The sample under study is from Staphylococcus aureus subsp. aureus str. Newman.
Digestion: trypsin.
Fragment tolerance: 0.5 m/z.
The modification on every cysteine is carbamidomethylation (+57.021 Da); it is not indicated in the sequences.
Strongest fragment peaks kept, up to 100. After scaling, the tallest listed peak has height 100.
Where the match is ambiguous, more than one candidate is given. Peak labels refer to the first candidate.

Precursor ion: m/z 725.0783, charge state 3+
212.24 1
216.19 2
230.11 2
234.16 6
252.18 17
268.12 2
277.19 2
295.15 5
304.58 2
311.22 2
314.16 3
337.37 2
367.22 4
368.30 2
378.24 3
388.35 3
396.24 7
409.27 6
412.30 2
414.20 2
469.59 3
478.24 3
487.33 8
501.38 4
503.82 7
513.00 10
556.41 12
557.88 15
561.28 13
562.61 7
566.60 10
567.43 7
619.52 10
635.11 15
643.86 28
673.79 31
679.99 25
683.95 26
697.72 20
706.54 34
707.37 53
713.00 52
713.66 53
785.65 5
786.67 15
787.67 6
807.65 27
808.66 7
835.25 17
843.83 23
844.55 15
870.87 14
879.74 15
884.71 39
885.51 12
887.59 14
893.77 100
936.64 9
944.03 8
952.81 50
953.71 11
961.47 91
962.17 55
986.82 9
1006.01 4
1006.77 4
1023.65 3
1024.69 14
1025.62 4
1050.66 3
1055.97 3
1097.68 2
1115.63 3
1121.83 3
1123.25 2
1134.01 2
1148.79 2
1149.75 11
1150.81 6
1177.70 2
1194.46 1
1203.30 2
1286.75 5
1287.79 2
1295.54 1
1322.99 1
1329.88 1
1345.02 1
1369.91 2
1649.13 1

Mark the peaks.
y(2) 252.18, y(3) 388.35, y(4) 487.33, y(7) 786.67, y(8) 887.59, y(9) 1024.69, y(9)(2+) 513.00, y(10)(2+) 562.61, y(11)(2+) 619.52, y(12)(2+) 683.95, b(4) 556.41, b(6) 807.65, b(7) 936.64, b(8) 1050.66, b(9) 1149.75, b(10) 1286.75, b(10)(2+) 643.86, b(14)(2+) 843.83, b(15)(2+) 893.77, b(16)(2+) 961.47, b(17)(3+) 673.79, y(2)-H2O 234.16, b(9)-H2O(2+) 566.60, b(10)-H2O(2+) 635.11, b(14)-H2O(2+) 835.25, b(15)-H2O(2+) 884.71, b(16)-H2O(2+) 952.81, y(7) M+1 787.67, b(6) M+1 808.66, y(9) M+1 1025.62, b(9) M+1 1150.81, b(10) M+1 1287.79

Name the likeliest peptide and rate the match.
R(+10)IYIK(+8)DENVHTNANVK(+8)PK(+8) (secure)